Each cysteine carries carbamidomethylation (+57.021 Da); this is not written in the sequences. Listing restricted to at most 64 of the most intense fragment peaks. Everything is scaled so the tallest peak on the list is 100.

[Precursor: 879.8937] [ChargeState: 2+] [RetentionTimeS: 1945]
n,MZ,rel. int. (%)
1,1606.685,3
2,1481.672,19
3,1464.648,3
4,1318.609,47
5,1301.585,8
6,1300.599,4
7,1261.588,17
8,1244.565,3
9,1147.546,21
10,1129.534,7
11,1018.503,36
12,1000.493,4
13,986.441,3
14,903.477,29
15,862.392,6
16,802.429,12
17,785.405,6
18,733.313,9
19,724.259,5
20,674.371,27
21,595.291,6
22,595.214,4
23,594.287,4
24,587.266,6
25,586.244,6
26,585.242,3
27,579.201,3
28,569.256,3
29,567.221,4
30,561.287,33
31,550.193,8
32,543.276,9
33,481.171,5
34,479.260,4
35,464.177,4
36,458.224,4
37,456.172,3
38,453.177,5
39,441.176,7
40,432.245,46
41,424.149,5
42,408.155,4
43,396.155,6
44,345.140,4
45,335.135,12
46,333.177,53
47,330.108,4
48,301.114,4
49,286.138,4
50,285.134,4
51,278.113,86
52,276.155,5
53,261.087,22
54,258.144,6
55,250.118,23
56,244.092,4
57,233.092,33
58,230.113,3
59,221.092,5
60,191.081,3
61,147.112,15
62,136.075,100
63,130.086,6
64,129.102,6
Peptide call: YNYGNEDTQLEVGEK (high, 99%)
Modifications: none
Formula: C75H111N19O30
Error: -0.9 ppm
Share of listed intensity explained: 85%
Peak identities: y1-H2O 129.102 | y1-NH3 130.086 | imm Y 136.075 | y1 147.112 | internal YG 221.092 | internal TQ 230.113 | internal NE 244.092 | a2 250.118 | y2-H2O 258.144 | b2-NH3 261.087 | y2 276.155 | b2 278.113 | internal EVG 286.138 | internal GNE 301.114 | y3 333.177 | internal NYG 335.135 | internal DTQ 345.140 | b3-NH3 424.149 | y4 432.245 | b3 441.176 | internal DTQL 458.224 | internal YGNE 464.177 | b4-NH3 481.171 | y5-H2O 543.276 | y5 561.287 | b5-NH3 595.214 | y6 674.371 | b6-NH3 724.259 | y7-NH3 785.405 | y7 802.429 | y8 903.477 | y9-H2O 1000.493 | y9 1018.503 | y10-H2O 1129.534 | y10 1147.546 | y11-NH3 1244.565 | y11 1261.588 | y12-H2O 1300.599 | y12-NH3 1301.585 | y12 1318.609 | y13-NH3 1464.648 | y13 1481.672

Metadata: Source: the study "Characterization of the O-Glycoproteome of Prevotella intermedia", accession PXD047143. The sample was obtained from Prevotella intermedia ATCC 25611 = DSM 20706. Conditions of this sample: strain: ATCC 25611. Protease: trypsin. What were the spectra measured on? Orbitrap Fusion Lumos.